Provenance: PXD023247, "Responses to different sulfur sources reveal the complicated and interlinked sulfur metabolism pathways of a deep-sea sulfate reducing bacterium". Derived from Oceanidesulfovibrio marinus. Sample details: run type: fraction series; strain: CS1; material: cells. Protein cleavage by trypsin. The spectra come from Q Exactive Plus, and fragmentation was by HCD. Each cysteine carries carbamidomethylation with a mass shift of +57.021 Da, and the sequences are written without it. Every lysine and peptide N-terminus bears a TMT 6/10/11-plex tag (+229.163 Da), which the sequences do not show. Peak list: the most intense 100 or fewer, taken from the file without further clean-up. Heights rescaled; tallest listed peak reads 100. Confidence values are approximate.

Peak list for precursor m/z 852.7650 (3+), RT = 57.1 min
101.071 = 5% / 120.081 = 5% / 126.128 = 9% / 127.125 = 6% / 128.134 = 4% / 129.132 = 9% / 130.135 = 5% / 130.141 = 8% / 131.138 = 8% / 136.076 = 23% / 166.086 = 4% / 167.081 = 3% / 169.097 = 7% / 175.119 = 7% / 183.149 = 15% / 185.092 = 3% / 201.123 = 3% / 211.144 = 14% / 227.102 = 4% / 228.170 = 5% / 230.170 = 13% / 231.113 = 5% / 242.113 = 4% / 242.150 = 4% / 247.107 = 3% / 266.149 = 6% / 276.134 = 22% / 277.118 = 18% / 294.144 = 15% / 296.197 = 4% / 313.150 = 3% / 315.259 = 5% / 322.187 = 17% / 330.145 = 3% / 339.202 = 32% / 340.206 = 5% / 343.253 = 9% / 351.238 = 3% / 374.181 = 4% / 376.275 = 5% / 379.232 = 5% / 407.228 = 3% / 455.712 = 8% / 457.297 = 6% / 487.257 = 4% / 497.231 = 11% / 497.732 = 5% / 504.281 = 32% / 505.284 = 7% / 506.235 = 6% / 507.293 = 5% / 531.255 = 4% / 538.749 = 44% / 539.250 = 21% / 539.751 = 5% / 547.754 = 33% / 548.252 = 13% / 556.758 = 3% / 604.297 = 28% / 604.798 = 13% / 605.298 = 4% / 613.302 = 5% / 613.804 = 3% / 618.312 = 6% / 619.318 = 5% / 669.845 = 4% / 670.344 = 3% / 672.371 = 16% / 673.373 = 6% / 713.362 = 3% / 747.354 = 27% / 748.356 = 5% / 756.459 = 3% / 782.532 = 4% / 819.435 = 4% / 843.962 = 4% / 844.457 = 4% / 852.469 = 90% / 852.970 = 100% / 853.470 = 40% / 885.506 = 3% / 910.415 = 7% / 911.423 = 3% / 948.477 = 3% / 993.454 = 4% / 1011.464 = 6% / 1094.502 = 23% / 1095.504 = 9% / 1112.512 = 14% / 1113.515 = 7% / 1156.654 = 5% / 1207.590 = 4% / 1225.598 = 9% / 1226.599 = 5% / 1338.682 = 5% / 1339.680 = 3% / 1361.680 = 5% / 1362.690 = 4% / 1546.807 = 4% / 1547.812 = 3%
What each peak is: 166.086 (y1) | 294.144 (y2) | 407.228 (y3) | 504.281 (y4) | 672.371 (y6) | 618.312 (b4) | 747.354 (b5) | 910.415 (b6) | 1011.464 (b7) | 1112.512 (b8) | 1225.598 (b9) | 1338.682 (b10) | 276.134 (y2-H2O) | 277.118 (y2-NH3) | 487.257 (y4-NH3) | 993.454 (b7-H2O) | 1094.502 (b8-H2O) | 1207.590 (b9-H2O) | 266.149 (internal PAP) | 339.202 (internal PLQ) | 379.232 (internal PAPL) | 507.293 (internal PAPLQ) | 101.071 (Imm-Q) | 120.081 (Imm-F) | 136.076 (Imm-Y) | 230.170 (tag ion) | 126.128 (reporter ion) | 127.125 (reporter ion) | 128.134 (reporter ion) | 129.132 (reporter ion) | 130.135 (reporter ion) | 130.141 (reporter ion) | 131.138 (reporter ion) | 340.206 (internal PLQ iso1) | 505.284 (y4 iso1) | 619.318 (b4 iso1) | 673.373 (y6 iso1) | 748.356 (b5 iso1) | 911.423 (b6 iso1) | 1095.504 (b8-H2O iso1) | 1113.515 (b8 iso1) | 1226.599 (b9 iso1) | 1339.680 (b10 iso1)
Top candidate: EGAMEYTTIISATASEPAPLQF, 99%
Chemical formula: C111[13C]4H179N24[15N]O38S; Mass error: +2.5 ppm; Bond coverage: 12 of 21; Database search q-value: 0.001; Observed mass: 2555.273 Da; Residues the ladder does not order: E1-M4, S11-E16, P17-A18